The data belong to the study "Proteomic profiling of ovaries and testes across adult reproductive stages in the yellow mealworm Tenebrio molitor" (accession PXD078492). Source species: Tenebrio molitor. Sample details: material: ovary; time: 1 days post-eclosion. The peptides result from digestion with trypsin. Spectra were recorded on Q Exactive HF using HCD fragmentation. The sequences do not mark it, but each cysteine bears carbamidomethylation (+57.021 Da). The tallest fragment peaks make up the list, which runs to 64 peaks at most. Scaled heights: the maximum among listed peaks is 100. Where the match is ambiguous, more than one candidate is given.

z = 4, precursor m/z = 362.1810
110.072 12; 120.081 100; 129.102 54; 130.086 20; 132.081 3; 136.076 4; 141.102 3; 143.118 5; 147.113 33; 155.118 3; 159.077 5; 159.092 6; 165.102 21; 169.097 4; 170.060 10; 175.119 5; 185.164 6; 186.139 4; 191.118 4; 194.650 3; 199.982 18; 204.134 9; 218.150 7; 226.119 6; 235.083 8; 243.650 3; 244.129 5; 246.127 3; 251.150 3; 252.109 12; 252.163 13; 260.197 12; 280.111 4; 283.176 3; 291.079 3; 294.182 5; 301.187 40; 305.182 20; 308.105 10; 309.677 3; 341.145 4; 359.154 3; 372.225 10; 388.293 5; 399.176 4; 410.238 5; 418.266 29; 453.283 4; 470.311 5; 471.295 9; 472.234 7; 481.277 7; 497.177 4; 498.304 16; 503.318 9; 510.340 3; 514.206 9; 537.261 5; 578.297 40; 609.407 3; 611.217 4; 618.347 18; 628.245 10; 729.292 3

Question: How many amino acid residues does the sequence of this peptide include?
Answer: A total of 12 residues.

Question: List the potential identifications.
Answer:
- TNHFDNVDDKIK, 0.99

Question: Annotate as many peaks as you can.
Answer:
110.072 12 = immonium H; 120.081 100 = immonium F; 129.102 54 = y(1)-H2O; 130.086 20 = y(1)-NH3; 132.081 3 = none; 136.076 4 = none; 141.102 3 = none; 143.118 5 = none; 147.113 33 = y(1); 155.118 3 = none; 159.077 5 = none; 159.092 6 = none; 165.102 21 = none; 169.097 4 = none; 170.060 10 = none; 175.119 5 = none; 185.164 6 = none; 186.139 4 = y(3)-NH3++; 191.118 4 = none; 194.650 3 = y(3)++; 199.982 18 = none; 204.134 9 = none; 218.150 7 = none; 226.119 6 = none; 235.083 8 = none; 243.650 3 = y(4)-NH3++; 244.129 5 = none; 246.127 3 = none; 251.150 3 = none; 252.109 12 = none; 252.163 13 = y(4)++; 260.197 12 = y(2); 280.111 4 = none; 283.176 3 = none; 291.079 3 = none; 294.182 5 = none; 301.187 40 = none; 305.182 20 = none; 308.105 10 = none; 309.677 3 = y(5)++; 341.145 4 = none; 359.154 3 = int(DDK); 372.225 10 = none; 388.293 5 = y(3); 399.176 4 = int(NHF); 410.238 5 = none; 418.266 29 = none; 453.283 4 = none; 470.311 5 = none; 471.295 9 = none; 472.234 7 = none; 481.277 7 = none; 497.177 4 = none; 498.304 16 = none; 503.318 9 = y(4); 510.340 3 = none; 514.206 9 = int(NHFD); 537.261 5 = none; 578.297 40 = none; 609.407 3 = none; 611.217 4 = none; 618.347 18 = y(5); 628.245 10 = none; 729.292 3 = b(6)

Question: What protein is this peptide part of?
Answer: Uncharacterized protein (GEV33_007341, A0A8J6LCG1), residues 50 to 61 (not unique: other genes encoding it, 3).

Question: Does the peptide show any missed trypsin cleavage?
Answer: 1 missed: after K10.